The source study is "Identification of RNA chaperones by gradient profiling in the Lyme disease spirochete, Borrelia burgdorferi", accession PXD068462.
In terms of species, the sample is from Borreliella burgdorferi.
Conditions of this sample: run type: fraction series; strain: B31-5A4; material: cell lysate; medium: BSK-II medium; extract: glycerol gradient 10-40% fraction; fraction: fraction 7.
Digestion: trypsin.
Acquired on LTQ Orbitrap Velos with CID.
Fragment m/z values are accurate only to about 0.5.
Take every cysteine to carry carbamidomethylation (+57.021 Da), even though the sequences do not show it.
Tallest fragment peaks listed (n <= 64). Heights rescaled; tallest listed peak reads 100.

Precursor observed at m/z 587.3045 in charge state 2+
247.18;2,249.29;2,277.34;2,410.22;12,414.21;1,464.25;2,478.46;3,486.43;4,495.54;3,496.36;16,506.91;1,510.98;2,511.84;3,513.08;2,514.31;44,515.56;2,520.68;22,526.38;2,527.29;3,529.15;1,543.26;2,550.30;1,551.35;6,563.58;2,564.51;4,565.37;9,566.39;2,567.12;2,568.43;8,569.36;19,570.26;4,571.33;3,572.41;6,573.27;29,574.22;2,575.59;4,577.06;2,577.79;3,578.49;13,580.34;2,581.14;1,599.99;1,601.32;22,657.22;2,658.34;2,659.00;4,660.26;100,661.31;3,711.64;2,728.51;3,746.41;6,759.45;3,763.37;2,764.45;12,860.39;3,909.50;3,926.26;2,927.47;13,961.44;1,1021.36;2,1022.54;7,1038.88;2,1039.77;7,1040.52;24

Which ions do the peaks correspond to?
m/z 247.18: y2
m/z 410.22: y3
m/z 573.27: y4
m/z 660.26: y5
m/z 759.45: y6
m/z 860.39: y7
m/z 514.31: b5
m/z 601.32: b6
m/z 764.45: b7
m/z 927.47: b8
m/z 1040.52: b9
m/z 496.36: b5-H2O
m/z 746.41: b7-H2O
m/z 909.50: b8-H2O
m/z 1022.54: b9-H2O
m/z 578.49: parent-H2O++
m/z 574.22: y4 13C
m/z 661.31: y5 13C

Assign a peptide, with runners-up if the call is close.
#1 IVTTVSYYLD (0.99)

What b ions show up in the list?
b5, b6, b7, b8 and b9.

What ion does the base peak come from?
It is y5 at m/z 660.26: the last 5 residues (SYYLD), charge 1+.